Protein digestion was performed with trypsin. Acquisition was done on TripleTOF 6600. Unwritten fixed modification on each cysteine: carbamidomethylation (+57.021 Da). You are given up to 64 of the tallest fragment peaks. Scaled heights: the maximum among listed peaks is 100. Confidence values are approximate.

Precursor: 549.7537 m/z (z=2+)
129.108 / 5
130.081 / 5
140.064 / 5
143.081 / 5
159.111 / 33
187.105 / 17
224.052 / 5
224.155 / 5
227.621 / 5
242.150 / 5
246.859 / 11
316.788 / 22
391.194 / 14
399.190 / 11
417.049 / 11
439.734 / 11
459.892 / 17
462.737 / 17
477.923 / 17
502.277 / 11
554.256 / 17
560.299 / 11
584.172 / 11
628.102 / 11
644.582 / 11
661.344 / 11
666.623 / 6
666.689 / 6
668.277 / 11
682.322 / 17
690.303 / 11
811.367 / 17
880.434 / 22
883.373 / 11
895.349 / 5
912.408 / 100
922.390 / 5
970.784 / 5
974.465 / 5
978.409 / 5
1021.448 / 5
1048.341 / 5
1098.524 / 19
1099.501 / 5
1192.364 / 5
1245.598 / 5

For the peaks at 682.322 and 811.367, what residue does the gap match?
Gap 129.045: glutamate (E), residue mass 129.043.

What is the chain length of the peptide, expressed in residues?
Its length is 9 residues.

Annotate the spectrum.
391.19: y(3), 554.26: y(4), 682.32: y(5), 811.37: y(6), 912.41: y(7), 187.11: b(2), 399.19: b(4)-H2O, 690.30: b(6)-H2O, 159.11: a(2)

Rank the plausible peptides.
- SVTEQYSER (secure, 99%)

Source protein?
Naringenin,2-oxoglutarate 3-dioxygenase (CEY00_Acc01070, A0A2R6S2Q0), residues 158 to 166.

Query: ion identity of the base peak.
You are looking at y(7) at m/z 912.408, which corresponds to the last 7 residues (TEQYSER), charge 1+.

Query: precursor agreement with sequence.
Error -5.5 ppm vs. calculated m/z 549.7567.

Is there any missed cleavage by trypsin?
No site was missed.